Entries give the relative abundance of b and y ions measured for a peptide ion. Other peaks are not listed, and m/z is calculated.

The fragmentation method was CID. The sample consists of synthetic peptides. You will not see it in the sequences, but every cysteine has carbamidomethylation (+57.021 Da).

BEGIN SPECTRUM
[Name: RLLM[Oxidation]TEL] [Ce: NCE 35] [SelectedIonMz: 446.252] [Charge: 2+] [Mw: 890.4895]
Peak m/z,relative abundance (%),annotation
132.102,11,y1
261.145,4,y2
270.192,1,b2
316.183,2,b5²⁺
362.192,12,y3
380.705,61,b6²⁺
383.277,5,b3
509.228,3,y4
530.312,15,b4
622.312,1,y5
631.360,10,b5
760.402,100,b6
END SPECTRUM

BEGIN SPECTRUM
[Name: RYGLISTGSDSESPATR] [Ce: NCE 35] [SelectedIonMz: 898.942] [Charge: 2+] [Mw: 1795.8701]
Peak m/z,relative abundance (%),annotation
276.167,1,y2
320.172,1,b2
347.204,1,y3
377.193,1,b3
424.735,1,b8²⁺
431.699,1,y8²⁺
444.257,5,y4
468.251,1,b9²⁺
475.215,1,y9²⁺
490.277,1,b4
503.725,1,y10²⁺
531.289,36,y5
554.249,1,y11²⁺
569.280,1,b11²⁺
597.765,1,y12²⁺
603.361,6,b5
654.307,1,y13²⁺
660.331,2,y6
677.318,1,b13²⁺
690.393,4,b6
739.360,1,y15²⁺
747.363,86,y7
761.363,1,b15²⁺
791.441,4,b7
820.892,1,y16²⁺
848.462,2,b8
862.390,5,y8
935.495,2,b9
949.422,2,y9
1006.444,7,y10
1050.521,100,b10
1107.491,5,y11
1137.553,3,b11
1194.523,8,y12
1266.596,41,b12
1307.607,4,y13
1353.628,15,b13
1420.691,1,y14
1450.681,1,b14
1477.713,4,y15
1521.718,3,b15
1622.766,6,b16
1640.776,9,y16
END SPECTRUM

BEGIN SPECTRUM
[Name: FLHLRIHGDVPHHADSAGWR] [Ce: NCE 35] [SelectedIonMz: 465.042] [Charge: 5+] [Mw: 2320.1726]
Peak m/z,relative abundance (%),annotation
175.119,3,y1
181.103,1,y2²⁺
209.614,11,y3²⁺
223.139,1,b5³⁺
245.132,2,y4²⁺
256.155,1,b4²⁺
260.834,3,b6³⁺
261.160,3,b2
288.648,2,y5²⁺
300.475,1,y8³⁺
306.520,1,b7³⁺
334.206,1,b5²⁺
346.162,1,y6²⁺
346.162,1,y9³⁺
361.198,12,y2
363.870,3,b9³⁺
378.513,2,y10³⁺
390.748,2,b6²⁺
396.893,1,b10³⁺
398.219,3,b3
411.535,12,y11³⁺
418.220,80,y3
429.244,1,b11³⁺
449.878,8,y12³⁺
450.210,8,y8²⁺
459.277,21,b7²⁺
468.885,1,y13³⁺
487.788,1,b8²⁺
489.257,4,y4
511.303,8,b4
514.571,1,y14³⁺
518.739,6,y9²⁺
520.616,4,b13³⁺
544.295,4,b14³⁺
545.301,20,b9²⁺
567.265,3,y10²⁺
576.289,7,y5
582.638,24,b15³⁺
594.835,4,b10²⁺
604.300,1,y16³⁺
611.648,100,b16³⁺
635.327,10,b17³⁺
643.362,1,b11²⁺
654.334,4,b18³⁺
667.404,1,b5
674.313,1,y12²⁺
691.316,1,y6
711.891,1,b12²⁺
716.361,1,b19³⁺
762.353,1,y7
771.353,1,y14²⁺
780.421,1,b13²⁺
780.488,1,b6
815.939,1,b14²⁺
873.453,1,b15²⁺
899.412,1,y8
917.547,1,b7
1089.595,1,b9
1188.664,1,b10
END SPECTRUM

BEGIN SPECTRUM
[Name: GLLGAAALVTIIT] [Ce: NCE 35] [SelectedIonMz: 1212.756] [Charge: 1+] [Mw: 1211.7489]
Peak m/z,relative abundance (%),annotation
341.218,1,b4
346.234,1,y3
412.255,1,b5
447.281,1,y4
483.293,1,b6
546.350,1,y5
554.330,2,b7
659.434,1,y6
667.414,9,b8
730.471,1,y7
766.482,25,b9
801.508,1,y8
867.530,26,b10
872.545,1,y9
929.567,1,y10
980.614,75,b11
1042.651,1,y11
1093.698,100,b12
1155.735,1,y12
END SPECTRUM

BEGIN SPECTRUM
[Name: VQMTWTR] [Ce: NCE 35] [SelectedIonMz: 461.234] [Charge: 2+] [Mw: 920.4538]
Peak m/z,relative abundance (%),annotation
175.119,8,y1
228.134,34,b2
276.167,4,y2
282.150,1,y4²⁺
347.671,1,y5²⁺
359.175,8,b3
411.700,7,y6²⁺
563.294,18,y4
646.302,1,b5
694.334,100,y5
747.349,1,b6
822.393,2,y6
END SPECTRUM

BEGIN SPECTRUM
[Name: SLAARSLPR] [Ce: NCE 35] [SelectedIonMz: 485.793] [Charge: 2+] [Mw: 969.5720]
Peak m/z,relative abundance (%),annotation
175.119,33,y1
201.123,37,b2
250.153,1,b5²⁺
272.160,58,b3
272.172,58,y2
314.698,8,y5²⁺
343.198,8,b4
350.211,12,b7²⁺
350.217,12,y6²⁺
385.256,36,y3
385.735,36,y7²⁺
442.277,29,y8²⁺
472.288,79,y4
499.299,22,b5
586.331,24,b6
628.389,8,y5
699.415,100,b7
699.426,100,y6
770.463,7,y7
796.468,31,b8
883.547,1,y8
END SPECTRUM

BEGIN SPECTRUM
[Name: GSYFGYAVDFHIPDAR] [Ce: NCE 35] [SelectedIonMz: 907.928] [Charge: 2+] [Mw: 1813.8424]
Peak m/z,relative abundance (%),annotation
308.124,1,b3
361.183,2,y3
455.193,1,b4
458.236,73,y4
512.214,2,b5
535.275,1,y9²⁺
571.320,25,y5
622.772,1,b11²⁺
652.325,5,y11²⁺
675.277,3,b6
679.314,1,b12²⁺
708.379,26,y6
746.314,6,b7
754.370,6,y13²⁺
820.873,2,b15²⁺
835.902,4,y14²⁺
845.383,7,b8
855.447,62,y7
879.418,1,y15²⁺
960.410,11,b9
970.474,47,y8
1069.542,31,y9
1107.478,5,b10
1140.580,36,y10
1244.537,26,b11
1303.643,7,y11
1357.621,100,b12
1360.664,19,y12
1454.674,1,b13
1507.733,2,y13
1569.701,39,b14
1640.738,3,b15
1670.796,1,y14
END SPECTRUM

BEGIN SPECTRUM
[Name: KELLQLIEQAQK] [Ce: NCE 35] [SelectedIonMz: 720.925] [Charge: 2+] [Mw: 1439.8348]
Peak m/z,relative abundance (%),annotation
258.145,31,b2
275.171,12,y2
346.208,18,y3
363.231,1,b6²⁺
371.229,28,b3
415.243,2,y7²⁺
474.267,63,y4
479.272,6,y8²⁺
484.295,35,b8²⁺
484.313,35,b4
535.814,4,y9²⁺
548.324,11,b9²⁺
592.356,16,y10²⁺
603.310,87,y5
612.372,35,b5
716.394,4,y6
725.456,7,b6
829.478,100,y7
838.540,70,b7
957.536,64,y8
967.582,51,b8
1070.620,54,y9
1095.641,19,b9
1166.678,39,b10
1183.704,51,y10
1294.737,35,b11
1312.747,70,y11
END SPECTRUM

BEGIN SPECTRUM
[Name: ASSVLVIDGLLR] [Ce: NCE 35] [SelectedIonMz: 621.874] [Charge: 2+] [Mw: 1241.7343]
Peak m/z,relative abundance (%),annotation
175.119,1,y1
246.108,1,b3
288.203,8,y2
345.177,8,b4
393.248,1,y7²⁺
401.287,4,y3
449.790,2,y8²⁺
458.261,44,b5
458.309,44,y4
499.324,9,y9²⁺
542.840,5,y10²⁺
557.329,34,b6
573.336,44,y5
586.356,2,y11²⁺
670.413,15,b7
686.420,93,y6
785.440,100,b8
785.488,100,y7
842.462,2,b9
898.572,72,y8
955.546,8,b10
997.640,9,y9
1068.630,6,b11
1084.672,6,y10
1171.704,1,y11
END SPECTRUM